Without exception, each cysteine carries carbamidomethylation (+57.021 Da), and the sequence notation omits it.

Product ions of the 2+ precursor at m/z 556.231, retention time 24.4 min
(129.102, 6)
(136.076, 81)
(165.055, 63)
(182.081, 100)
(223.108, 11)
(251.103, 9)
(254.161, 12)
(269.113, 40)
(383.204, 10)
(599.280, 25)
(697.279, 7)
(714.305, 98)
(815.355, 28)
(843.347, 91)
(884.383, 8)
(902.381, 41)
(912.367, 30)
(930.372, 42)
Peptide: RPETDDESY
How sure: 99%
Modifications: none
Matched intensity: 88%
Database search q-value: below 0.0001
Protein match: ACT domain-containing protein ACR (LOC101267668, A0A3Q7IPW3)
Residues whose order the peaks leave open: R1-P2, T4-D5
Assigned peaks: 182.081 [y1+] | 269.113 [y2+] | 254.161 [b2+] | 383.204 [b3+] | 599.280 [b5+] | 714.305 [b6+] | 843.347 [b7+] | 930.372 [b8+] | 251.103 [y2-H2O+] | 697.279 [b6-NH3+] | 912.367 [b8-H2O+] | 815.355 [a7+] | 902.381 [a8+] | 136.076 [imm Y]

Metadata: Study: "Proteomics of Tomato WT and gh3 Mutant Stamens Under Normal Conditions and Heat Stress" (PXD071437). Material from Solanum lycopersicum was analysed. Recorded for this sample: strain: Micro-Tom; material: stamens from 10 mm floral buds. The protease here was trypsin. Measured on Q Exactive.